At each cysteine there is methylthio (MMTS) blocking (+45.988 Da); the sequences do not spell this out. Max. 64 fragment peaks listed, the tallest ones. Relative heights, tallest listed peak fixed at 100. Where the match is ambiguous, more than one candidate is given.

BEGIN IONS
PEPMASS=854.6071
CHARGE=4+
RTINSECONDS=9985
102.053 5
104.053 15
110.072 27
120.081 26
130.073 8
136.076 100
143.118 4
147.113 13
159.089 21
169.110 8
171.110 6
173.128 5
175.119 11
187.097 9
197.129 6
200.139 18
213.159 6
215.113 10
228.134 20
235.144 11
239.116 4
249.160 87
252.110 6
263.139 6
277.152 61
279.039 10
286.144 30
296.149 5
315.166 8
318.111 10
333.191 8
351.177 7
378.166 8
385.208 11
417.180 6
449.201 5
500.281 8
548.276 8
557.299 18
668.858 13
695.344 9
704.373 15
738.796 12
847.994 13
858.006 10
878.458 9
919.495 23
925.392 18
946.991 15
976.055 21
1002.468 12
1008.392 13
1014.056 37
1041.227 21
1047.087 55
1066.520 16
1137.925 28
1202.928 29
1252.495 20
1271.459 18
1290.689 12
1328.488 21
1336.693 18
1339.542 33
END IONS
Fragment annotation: 175.119 -> y1 +R, 333.191 -> y3 +GT, 548.276 -> y5 +NT, 695.344 -> y6 +F, 1002.468 -> y9 +GSY, 1252.495 -> y11 +TC, 1339.542 -> y12 +S, 738.796 -> y13^2+ +H, 925.392 -> y18^2+, 1202.928 -> y23^2+, 1271.459 -> y24^2+ +H, 847.994 -> y24^3+, 1328.488 -> y25^2+ +N, 1014.056 -> y29^3+, 1047.087 -> y30^3+ +V, 277.152 -> b2 +IY, 130.073 -> y2-NH3^2+, 249.160 -> a2, 143.118 -> AV-CO internal, 171.110 -> AV internal, 235.144 -> YV-CO internal, 252.110 -> NH internal, 263.139 -> YV internal, 351.177 -> VNH internal, 378.166 -> YVD internal, 385.208 -> VDAV internal, 449.201 -> YVDA internal, 104.053 -> imm. M, 110.072 -> imm. H, 120.081 -> imm. F, 136.076 -> imm. Y
Rank 1: IYVDAVVNHMCGSMGGTGTHSTCGSYFNTGTR
Probability: 90%
Elemental formula: C140H215N41O47S6
Theoretical neutral mass: 3414.4018 Da
Explained intensity: 62%
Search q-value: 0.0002
Observed mass: 3414.399 Da
Order not shown by the fragments: I1-Y2, D4-V7, M10-M14, G15-T19, T22-C23, G24-Y26, N28-T29, G30-T31
Apparently also in the isolation window: NLSPVVSNELLEQAFSQFGPVER, charge 3, m/z 854.11; its peaks: 228.134 -> b2, 315.166 -> b3, 500.281 -> y4, 557.299 -> y5, 704.373 -> y6, 1066.520 -> y9

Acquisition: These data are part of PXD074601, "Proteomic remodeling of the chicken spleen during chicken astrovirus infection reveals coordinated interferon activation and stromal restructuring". The sample was taken from Gallus gallus. Conditions of this sample: strain: specific-pathogen-free White Leghorn; material: spleen; time: 4 days post-infection. The sample was digested using trypsin. Note that the instrument was Q Exactive.